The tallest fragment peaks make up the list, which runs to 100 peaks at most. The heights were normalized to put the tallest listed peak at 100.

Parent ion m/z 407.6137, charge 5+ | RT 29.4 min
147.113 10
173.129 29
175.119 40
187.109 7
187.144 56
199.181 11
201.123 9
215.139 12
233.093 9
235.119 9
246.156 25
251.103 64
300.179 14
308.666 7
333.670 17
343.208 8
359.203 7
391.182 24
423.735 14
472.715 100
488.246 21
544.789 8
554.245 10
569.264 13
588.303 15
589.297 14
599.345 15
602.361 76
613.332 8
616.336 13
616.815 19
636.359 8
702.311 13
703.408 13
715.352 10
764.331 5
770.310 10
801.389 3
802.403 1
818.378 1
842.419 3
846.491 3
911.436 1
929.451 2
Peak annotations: 175.119: y1 +R; 359.203: y5^2; 488.246: y7^2 +EE; 544.789: y8^2 +L; 588.303: y9^2 +S; 616.815: y10^2 +G; 842.419: b7-17; 929.451: b8-17
Likeliest peptide: KPHIYYGSLEEKERER (90%)
Mods: none
Chemical formula: C90H140N26O28
Calculated mass: 2033.0330 Da
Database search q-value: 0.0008
From protein: U4/U6 small nuclear ribonucleoprotein Prp4 (Prpf4, Q9DAW6)
Position in protein: 26-41
Precursor neutral mass: 2033.032 Da
Residues the ladder does not order: K1-Y6, K12-E15

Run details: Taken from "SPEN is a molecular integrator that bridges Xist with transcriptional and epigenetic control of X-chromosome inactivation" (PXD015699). The sample material stems from Mus musculus. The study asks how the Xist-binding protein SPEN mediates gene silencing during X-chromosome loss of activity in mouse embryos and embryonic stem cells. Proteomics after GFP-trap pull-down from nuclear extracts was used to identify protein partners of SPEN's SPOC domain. Proteolytic enzyme: trypsin. Instrument: Q Exactive HF-X, HCD.